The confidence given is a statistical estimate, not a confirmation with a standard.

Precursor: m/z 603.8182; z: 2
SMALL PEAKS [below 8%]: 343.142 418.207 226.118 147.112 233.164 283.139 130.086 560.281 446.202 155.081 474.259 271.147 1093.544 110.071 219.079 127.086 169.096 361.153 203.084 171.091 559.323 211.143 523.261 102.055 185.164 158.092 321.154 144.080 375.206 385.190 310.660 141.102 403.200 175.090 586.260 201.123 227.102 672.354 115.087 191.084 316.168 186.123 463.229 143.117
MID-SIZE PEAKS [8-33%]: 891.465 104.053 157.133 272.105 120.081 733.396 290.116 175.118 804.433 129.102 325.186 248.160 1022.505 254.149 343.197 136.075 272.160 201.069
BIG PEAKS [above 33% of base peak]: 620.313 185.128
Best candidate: LAMSAIPGAGYR
How sure: 99%
Other candidates: none in contention
Monoisotopic mass: 1205.6227 Da; Precursor mass error: -0.7 ppm; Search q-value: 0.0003; Order taken from the database: G8-Y11
Fragment annotation:
104.053,imm(M)
127.086,internal PG-CO
136.075,imm(Y)
155.081,internal PG
157.133,a2
158.092,y1-NH3
175.090,internal AM-CO
175.118,y1
185.128,b2
191.084,internal MS-CO
201.069,internal MS-H2O
203.084,internal AM
211.143,internal IP
219.079,internal MS
226.118,internal PGA
254.149,internal SAI-H2O
272.105,internal AMS-H2O
272.160,internal SAI
283.139,internal PGAG
290.116,internal AMS
310.660,y6++
316.168,b3
321.154,y2-NH3
361.153,internal AMSA
375.206,a4
385.190,b4-H2O
403.200,b4
446.202,internal PGAGY
523.261,y5
620.313,y6
733.396,y7
804.433,y8
891.465,y9
1022.505,y10
1093.544,y11

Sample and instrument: Sample from Rattus norvegicus. Enzyme used for proteolysis: trypsin.